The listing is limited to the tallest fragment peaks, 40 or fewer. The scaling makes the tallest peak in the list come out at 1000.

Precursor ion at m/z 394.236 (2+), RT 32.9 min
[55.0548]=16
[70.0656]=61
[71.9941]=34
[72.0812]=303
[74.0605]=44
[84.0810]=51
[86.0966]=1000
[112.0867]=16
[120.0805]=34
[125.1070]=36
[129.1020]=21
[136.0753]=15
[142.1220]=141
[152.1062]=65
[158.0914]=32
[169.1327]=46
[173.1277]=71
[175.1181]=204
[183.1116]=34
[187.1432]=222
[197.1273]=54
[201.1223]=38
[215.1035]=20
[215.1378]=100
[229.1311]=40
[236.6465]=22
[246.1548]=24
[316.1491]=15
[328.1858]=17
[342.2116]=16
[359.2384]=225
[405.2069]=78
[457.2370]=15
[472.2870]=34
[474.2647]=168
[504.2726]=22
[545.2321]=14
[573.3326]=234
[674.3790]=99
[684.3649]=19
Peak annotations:
y1 +R 175.1181
y2 +A 246.1548
y3 +L 359.2384
y4 +D 474.2647
y5 +V 573.3326
y6 +T 674.3790
b2 +LT 215.1378
y1-NH3 158.0914
y2-NH3 229.1311
y3-NH3 342.2116
y4-NH3 457.2370
b2-H2O 197.1273
a2 187.1432
TV-CO internal 173.1277
TV-H2O internal 183.1116
TV internal 201.1223
VD internal 215.1035
TVD internal 316.1491
VDL internal 328.1858
V immonium 72.0812
T immonium 74.0605
L/I immonium 86.0966
R-NH3 immonium 112.0867
Matches:
1. LTVDLAR (confident, 99%)
PTMs: none
Matched intensity: 81%
Bonds covered: 6 of 6
Protein: 3-isopropylmalate dehydratase small subunit (leuD, A0A0K2GJQ3)
Position in protein: 140-146
Organism: Nitrospira moscoviensis
Observed mass: 786.457 Da

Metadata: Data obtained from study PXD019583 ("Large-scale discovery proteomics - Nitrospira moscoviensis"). Derived from Nitrospira moscoviensis. Conditions of this sample: run type: fraction series; strain: M-1; genome: NZ_CP011801.1; material: cells; medium: NOB mineral salts medium with nitrite; setting: membrane bioreactor, steady state; extract: soluble protein fraction, high pH reversed-phase fractionated; fraction: high pH fraction 3. The protease here was trypsin. Acquired on Q Exactive.